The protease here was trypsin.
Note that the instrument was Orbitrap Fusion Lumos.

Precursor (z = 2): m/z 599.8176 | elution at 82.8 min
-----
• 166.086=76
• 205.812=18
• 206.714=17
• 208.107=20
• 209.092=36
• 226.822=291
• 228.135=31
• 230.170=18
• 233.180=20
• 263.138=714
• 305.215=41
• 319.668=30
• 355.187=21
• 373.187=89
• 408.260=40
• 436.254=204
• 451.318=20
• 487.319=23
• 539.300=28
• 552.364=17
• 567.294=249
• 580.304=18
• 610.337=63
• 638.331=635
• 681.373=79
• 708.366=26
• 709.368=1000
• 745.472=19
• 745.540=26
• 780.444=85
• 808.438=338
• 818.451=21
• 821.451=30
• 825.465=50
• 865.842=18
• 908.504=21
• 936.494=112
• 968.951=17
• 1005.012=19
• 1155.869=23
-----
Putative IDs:
1) [TMTpro]-MMAAVQPF - 99%
Modifications: a TMTpro tag on the N-terminus
Formula: C48[13C]7H88N10[15N]2O13S2
Error: -0.4 ppm
Explained intensity: 83%
Backbone bonds with an ion: 7 of 7
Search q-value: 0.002
Neutral mass: 1197.621 Da
Specificity: one end was not made by the enzyme
Peaks accounted for: b4 709.368, y2 263.138, b3 638.331, b5 808.438, b2 567.294, b1 436.254, b6 936.494, y3-H2O 373.187, a5 780.444, a4 681.373, y1 166.086, a3 610.337, whole tag 305.215, a1 408.260, internal-VQ 228.135, a2 539.300, a6 908.504